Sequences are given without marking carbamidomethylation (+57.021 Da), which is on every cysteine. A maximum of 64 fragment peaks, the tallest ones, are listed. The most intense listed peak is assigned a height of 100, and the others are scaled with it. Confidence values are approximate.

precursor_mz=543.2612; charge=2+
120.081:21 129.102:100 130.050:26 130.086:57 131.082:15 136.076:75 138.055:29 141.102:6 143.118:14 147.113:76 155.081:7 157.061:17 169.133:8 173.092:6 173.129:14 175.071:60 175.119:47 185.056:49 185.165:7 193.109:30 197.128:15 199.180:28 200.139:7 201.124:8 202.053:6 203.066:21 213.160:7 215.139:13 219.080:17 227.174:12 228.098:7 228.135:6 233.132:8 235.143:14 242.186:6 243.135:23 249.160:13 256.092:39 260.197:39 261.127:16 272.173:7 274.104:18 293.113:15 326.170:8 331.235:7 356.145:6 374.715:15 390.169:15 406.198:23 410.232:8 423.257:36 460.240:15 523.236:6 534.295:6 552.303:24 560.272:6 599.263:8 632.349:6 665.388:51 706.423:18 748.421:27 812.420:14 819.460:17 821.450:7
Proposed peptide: DSAM[+15.9949]LEYLK (high, 99%)
Modifications: oxidation on M4
Precursor mass error: -3.0 ppm
Intensity explained: 64%
Backbone bonds with an ion: 7 of 8
Residues whose order the peaks leave open: D1-S2
Identified fragments: y1 (147.113), y2 (260.197), y3 (423.257), y4 (552.303), y5 (665.388), y6 (812.420), b2 (203.066), b3 (274.104), y1-H2O (129.102), y1-NH3 (130.086), y2-H2O (242.186), y4-H2O (534.295), y6-CH4SO (748.421), y7-CH4SO (819.460), b2-H2O (185.056), b3-H2O (256.092), b6-CH4SO (599.263), a2 (175.071), internal LE-CO (215.139), internal AM[+15.9949] (219.080), internal M[+15.9949]L-CO (233.132), internal LE (243.135), internal M[+15.9949]L (261.127), internal EY (293.113), internal M[+15.9949]LE (390.169), internal LEY (406.198), imm Y (136.076)

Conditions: Material from Mus musculus was analysed. Recorded for this sample: material: prostate; treatment: untreated; time: 8 weeks. The digest was prepared with trypsin. The fragmentation method was HCD, and the measurements were made on Q Exactive.